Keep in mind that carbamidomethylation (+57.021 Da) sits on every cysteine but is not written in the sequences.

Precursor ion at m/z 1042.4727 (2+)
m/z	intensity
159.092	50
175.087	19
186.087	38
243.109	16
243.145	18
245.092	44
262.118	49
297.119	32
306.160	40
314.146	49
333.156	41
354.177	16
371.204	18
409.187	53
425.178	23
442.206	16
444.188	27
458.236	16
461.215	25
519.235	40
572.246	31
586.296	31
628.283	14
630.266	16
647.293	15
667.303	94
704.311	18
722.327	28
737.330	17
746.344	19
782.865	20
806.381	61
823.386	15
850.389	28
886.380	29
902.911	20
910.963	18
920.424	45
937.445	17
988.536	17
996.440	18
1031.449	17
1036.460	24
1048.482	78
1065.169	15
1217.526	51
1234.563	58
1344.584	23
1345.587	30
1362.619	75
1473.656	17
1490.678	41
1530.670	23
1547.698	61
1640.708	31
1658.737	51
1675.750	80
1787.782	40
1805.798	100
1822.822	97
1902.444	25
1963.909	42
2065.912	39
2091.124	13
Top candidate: KNQSQGYNQWQQGQFWG (confidence 99%)
PTMs: none | Chemical formula: C93H126N28O28 | Theoretical neutral mass: 2082.9296 Da | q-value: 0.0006 | From protein: Heterogeneous nuclear ribonucleoprotein U (HNRNPU, Q00839) | Residues: 796-812 | Neutral mass: 2082.931 Da | Stretches of unproven order: K1-N2, G6-Y7, W16-G17
Ion assignments:
159.092	50	immonium W
175.087	19	none
186.087	38	QG internal
243.109	16	NQ internal
243.145	18	b2
245.092	44	none
262.118	49	y2
297.119	32	none
306.160	40	none
314.146	49	QQG internal
333.156	41	GQF internal
354.177	16	b3-NH3
371.204	18	b3
409.187	53	y3
425.178	23	none
442.206	16	QQGQ internal
444.188	27	none
458.236	16	b4
461.215	25	QGQF internal
519.235	40	y4-H2O
572.246	31	none
586.296	31	b5
628.283	14	none
630.266	16	none
647.293	15	none
667.303	94	none
704.311	18	none
722.327	28	y6
737.330	17	b12-NH3^2
746.344	19	none
782.865	20	none
806.381	61	b7
823.386	15	none
850.389	28	y7
886.380	29	none
902.911	20	b15-H2O^2
910.963	18	none
920.424	45	b8
937.445	17	none
988.536	17	none
996.440	18	b16-NH3^2
1031.449	17	b9-NH3
1036.460	24	y8
1048.482	78	b9
1065.169	15	none
1217.526	51	b10-NH3
1234.563	58	b10
1344.584	23	none
1345.587	30	b11-NH3
1362.619	75	b11
1473.656	17	b12-NH3
1490.678	41	b12
1530.670	23	b13-NH3
1547.698	61	b13
1640.708	31	none
1658.737	51	b14-NH3
1675.750	80	b14
1787.782	40	none
1805.798	100	b15-NH3
1822.822	97	b15
1902.444	25	none
1963.909	42	none
2065.912	39	none
2091.124	13	none

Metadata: Origin (species): Homo sapiens. Sample details: strain: Fibro-iPSC; material: cells; treatment: untreated; extract: MHC class I immunoprecipitation (W6/32). No enzymatic digestion preceded the measurement of these peptides. What were the spectra measured on? Q Exactive HF.